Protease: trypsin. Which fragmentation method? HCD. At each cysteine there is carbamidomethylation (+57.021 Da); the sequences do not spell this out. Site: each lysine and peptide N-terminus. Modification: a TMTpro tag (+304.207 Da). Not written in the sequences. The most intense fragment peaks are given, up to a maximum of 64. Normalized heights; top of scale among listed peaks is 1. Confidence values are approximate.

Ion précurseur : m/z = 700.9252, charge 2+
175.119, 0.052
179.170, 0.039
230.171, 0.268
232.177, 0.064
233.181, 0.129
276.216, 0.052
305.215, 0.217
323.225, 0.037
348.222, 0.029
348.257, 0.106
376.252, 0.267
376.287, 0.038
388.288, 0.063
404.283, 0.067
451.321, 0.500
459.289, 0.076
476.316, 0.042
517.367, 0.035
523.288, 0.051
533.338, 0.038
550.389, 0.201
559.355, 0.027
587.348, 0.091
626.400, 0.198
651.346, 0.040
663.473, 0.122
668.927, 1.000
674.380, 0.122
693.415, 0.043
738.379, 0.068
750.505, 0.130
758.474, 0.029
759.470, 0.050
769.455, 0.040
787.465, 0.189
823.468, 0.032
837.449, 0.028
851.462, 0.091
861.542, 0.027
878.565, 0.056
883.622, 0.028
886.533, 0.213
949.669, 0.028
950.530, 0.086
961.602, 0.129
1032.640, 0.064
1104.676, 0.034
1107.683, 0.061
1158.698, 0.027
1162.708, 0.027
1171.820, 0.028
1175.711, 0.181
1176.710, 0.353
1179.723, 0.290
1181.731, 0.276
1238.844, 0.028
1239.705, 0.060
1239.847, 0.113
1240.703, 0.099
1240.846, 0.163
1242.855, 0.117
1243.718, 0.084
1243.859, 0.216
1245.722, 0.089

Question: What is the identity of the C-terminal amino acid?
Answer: K = lysine.

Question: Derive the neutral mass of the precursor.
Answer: With 1.00728 as the proton mass, (m/z − 1.00728) × 2 = 1399.836 Da.

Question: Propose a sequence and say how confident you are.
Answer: AM[Oxidation]QSLVK [99%]

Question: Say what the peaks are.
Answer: whole tag (305.215), a1 (348.257), b1 (376.252), y1 (451.321), b2-CH4SO (459.289), b2 (523.288), y2 (550.389), b3-CH4SO (587.348), b3 (651.346), y3 (663.473), p-CH4SO++ (668.927), b4-CH4SO (674.380), b4 (738.379), y4 (750.505), b5-CH4SO (787.465), a5 (823.468), b5 (851.462), y5-NH3 (861.542), y5 (878.565), b6-CH4SO (886.533), b6 (950.530), y6-CH4SO (961.602)

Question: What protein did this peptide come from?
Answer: Charged multivesicular body protein 3 (CHMP3, Q9Y3E7, Homo sapiens), residues 113 to 119.

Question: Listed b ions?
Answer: b1, b2, b3, b4, b5 and b6.